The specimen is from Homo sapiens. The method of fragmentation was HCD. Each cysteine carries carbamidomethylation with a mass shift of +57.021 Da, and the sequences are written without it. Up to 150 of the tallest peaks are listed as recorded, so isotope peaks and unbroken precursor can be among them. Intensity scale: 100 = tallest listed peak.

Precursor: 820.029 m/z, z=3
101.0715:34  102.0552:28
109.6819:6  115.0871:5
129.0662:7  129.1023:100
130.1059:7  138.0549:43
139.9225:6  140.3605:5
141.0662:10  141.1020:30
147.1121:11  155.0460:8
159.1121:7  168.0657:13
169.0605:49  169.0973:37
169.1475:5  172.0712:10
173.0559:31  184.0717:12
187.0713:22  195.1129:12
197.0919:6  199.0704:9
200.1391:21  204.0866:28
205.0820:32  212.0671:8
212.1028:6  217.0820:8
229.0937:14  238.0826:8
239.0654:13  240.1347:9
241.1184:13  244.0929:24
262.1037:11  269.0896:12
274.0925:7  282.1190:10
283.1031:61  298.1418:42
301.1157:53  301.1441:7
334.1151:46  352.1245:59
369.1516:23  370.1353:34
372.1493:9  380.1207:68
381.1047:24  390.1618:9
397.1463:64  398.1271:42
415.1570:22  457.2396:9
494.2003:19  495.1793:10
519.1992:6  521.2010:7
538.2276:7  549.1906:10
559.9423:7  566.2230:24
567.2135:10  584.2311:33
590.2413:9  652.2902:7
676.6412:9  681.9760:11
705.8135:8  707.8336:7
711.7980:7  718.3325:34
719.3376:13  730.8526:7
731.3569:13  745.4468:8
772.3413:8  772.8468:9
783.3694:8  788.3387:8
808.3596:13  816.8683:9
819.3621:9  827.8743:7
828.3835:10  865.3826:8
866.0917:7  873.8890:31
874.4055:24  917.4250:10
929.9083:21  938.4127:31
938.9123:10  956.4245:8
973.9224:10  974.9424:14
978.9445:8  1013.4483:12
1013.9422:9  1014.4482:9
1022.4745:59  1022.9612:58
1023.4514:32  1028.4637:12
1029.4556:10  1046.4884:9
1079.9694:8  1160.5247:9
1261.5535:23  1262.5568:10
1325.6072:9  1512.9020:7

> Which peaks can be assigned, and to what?
y2: 205.08
y3: 262.10
y5: 390.16
y6: 519.20
y7: 590.24
y8: 718.33
y10: 917.43
y12: 1160.52
y13: 1261.55
y15(2+): 730.85
y17(2+): 816.87
y18(2+): 873.89
y19(2+): 938.41
y20(2+): 973.92
y21(2+): 1022.47
b2: 187.07
b3: 301.12
b4: 415.16
y3-18: 244.09
y5-18: 372.15
y9-18: 828.38
y11-17: 1028.46
y17-17(2+): 808.36
y18-17(2+): 865.38
y19-17(2+): 929.91
y21-18(2+): 1013.45
b2-18: 169.06
b3-18: 283.10
b4-18: 397.15
b4-17: 398.13
b5-18: 494.20
b5-17: 495.18
b6-17: 566.22
a1: 102.06
GA internal: 129.07
PA-28 internal: 141.10
PA internal: 169.10
GN internal: 172.07
GD internal: 173.06
TD-18 internal: 199.07
AK internal: 200.14
NP internal: 212.10
TD internal: 217.08
NN internal: 229.09
PAE internal: 298.14
QKAE internal: 457.24
PAENGD internal: 584.23
imm. Q: 101.07
y8+i: 719.34
y19(2+)+i: 938.91
y21-18(2+)+i: 1013.94
y21-18(2+)+2i: 1014.45
y13+i: 1262.56

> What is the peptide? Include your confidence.
EGNNPAENGDAKTDQAQKAEGAGDA [0.99]

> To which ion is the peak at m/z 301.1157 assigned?
At m/z 301.1157 the ion is b3, which denotes the first 3 residues (EGN), charge 1+.

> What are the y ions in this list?
y2, y3, y5, y6, y7, y8, y10, y12, y13, y15, y17, y18, y19, y20 and y21.

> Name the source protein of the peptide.
Non-histone chromosomal protein HMG-17 (HMGN2, P05204), residues 65 to 89.